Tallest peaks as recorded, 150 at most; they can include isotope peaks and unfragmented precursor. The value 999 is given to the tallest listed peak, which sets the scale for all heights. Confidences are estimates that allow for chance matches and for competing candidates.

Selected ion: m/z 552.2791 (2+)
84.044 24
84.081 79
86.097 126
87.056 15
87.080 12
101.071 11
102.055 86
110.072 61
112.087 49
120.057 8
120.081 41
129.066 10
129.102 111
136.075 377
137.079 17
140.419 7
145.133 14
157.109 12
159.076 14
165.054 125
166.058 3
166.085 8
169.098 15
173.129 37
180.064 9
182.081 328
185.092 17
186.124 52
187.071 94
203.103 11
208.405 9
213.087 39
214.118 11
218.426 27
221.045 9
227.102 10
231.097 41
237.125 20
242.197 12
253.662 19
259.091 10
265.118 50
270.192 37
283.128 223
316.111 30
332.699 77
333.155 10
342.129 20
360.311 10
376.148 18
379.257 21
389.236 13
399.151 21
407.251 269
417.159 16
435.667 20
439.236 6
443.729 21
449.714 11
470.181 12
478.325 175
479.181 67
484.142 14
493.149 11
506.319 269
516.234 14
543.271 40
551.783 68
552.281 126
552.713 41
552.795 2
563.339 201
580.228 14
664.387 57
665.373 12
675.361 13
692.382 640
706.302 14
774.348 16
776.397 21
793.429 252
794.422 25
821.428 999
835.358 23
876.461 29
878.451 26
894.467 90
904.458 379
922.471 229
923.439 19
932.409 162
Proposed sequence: RIHVGEETY - 0.99
Calculated mass: 1102.5407 Da
Precursor error: +2.6 ppm
Share of listed intensity explained: 77%
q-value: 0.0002
From protein: Zinc finger protein 10 (ZNF10, P21506)
Measured neutral mass: 1102.544 Da
Peaks accounted for:
84.044  imm E-H2O
86.097  imm L/I
102.055  imm E
110.072  imm H
112.087  imm R-NH3
136.075  imm Y
137.079  imm Y iso1
159.076  int GE-CO
182.081  y1
187.071  int GE
203.103  int ET-CO
213.087  int ET-H2O
231.097  int ET
242.197  a2
253.662  b4^2+
259.091  int EE
265.118  y2-H2O
270.192  b2
283.128  y2
316.111  int GEE
379.257  a3
389.236  b3-H2O
407.251  b3
417.159  int GEET
478.325  a4
506.319  b4
543.271  prec-H2O^2+
552.281  prec^2+
563.339  b5
580.228  y5-H2O
664.387  a6
675.361  b6-NH3
692.382  b6
793.429  a7
821.428  b7
904.458  b8-H2O
922.471  b8

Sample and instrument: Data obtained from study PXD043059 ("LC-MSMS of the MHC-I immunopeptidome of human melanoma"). Biological source: Homo sapiens. The sample: extract: MHC class I immunoprecipitated peptides. No protease was used to prepare these peptides. The instrument used was orbitrap.